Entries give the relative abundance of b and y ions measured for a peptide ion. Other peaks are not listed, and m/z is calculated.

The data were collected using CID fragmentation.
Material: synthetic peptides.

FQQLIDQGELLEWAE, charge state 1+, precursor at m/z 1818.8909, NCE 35
630.361	1	b5
745.388	4	b6
760.388	3	y6
873.446	8	b7
930.468	4	b8
946.452	5	y8
1059.510	21	b9
1074.510	12	y9
1172.595	48	b10
1189.537	10	y10
1285.679	53	b11
1302.621	7	y11
1414.721	88	b12
1415.705	25	y12
1543.764	12	y13
1600.801	100	b13
1671.822	86	y14

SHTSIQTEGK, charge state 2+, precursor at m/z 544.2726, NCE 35
204.134	8	y2
225.098	53	b2
326.146	13	b3
327.664	3	b6^2+
333.177	3	y3
338.187	1	y6^2+
413.178	4	b4
432.227	1	y8^2+
434.225	7	y4
442.709	4	b8^2+
471.220	2	b9^2+
500.757	18	y9^2+
526.262	73	b5
562.283	9	y5
654.321	10	b6
675.367	9	y6
755.368	2	b7
762.399	49	y7
863.447	100	y8
884.411	11	b8
941.432	9	b9

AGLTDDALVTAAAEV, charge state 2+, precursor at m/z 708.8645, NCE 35
247.129	2	y2
318.166	5	y3
343.198	2	b4
389.203	5	y4
458.225	2	b5
460.240	6	y5
561.288	73	y6
573.251	8	b6
644.289	10	b7
660.356	28	y7
757.373	23	b8
773.440	7	y8
844.477	2	y9
856.441	100	b9
957.489	9	b10
959.504	2	y10
1028.526	8	b11
1074.531	3	y11
1099.563	11	b12
1170.600	9	b13
1299.643	4	b14

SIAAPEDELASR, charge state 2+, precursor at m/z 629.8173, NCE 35
201.123	7	b2
262.151	1	y2
272.160	19	b3
333.188	2	y3
343.198	21	b4
446.272	2	y4
458.722	29	y8^2+
494.241	12	y9^2+
529.759	18	y10^2+
575.315	1	y5
690.342	2	y6
819.384	1	y7
916.437	100	y8
987.474	14	y9
997.484	1	b10
1058.511	24	y10